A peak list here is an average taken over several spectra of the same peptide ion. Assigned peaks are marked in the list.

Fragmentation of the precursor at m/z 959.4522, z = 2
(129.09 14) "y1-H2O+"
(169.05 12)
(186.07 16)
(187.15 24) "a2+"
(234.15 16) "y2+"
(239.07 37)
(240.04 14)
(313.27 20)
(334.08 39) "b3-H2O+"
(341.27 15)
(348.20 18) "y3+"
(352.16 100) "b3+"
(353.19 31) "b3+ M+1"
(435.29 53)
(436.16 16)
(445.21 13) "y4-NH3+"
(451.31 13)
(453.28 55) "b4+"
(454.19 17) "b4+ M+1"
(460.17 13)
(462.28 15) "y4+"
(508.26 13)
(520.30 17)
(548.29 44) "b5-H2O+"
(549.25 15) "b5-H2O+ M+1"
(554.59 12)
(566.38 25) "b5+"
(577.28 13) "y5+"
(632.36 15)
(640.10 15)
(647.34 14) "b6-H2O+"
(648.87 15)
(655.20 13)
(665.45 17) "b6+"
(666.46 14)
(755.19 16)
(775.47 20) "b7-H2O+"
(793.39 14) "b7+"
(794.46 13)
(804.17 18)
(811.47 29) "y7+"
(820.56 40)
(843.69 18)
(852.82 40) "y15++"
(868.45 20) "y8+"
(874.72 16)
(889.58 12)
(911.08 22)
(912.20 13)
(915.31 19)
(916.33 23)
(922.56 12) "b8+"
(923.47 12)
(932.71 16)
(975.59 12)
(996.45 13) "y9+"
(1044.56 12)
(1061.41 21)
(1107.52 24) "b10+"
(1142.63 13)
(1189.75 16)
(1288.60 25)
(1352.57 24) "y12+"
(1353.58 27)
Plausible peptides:
1) TLHTIVQEQGSM(+15.99)DNNSK (prob. 99%)
Theoretical neutral mass: 1916.8898 Da
Explained intensity: 49%
Backbone bonds with an ion: 13 of 16
Stretches of unproven order: T1-L2, S11-M12, S16-K17

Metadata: The sample was sourced from Zea mays. Fragmentation method: HCD. Expect fragment mass errors of up to 0.5 m/z.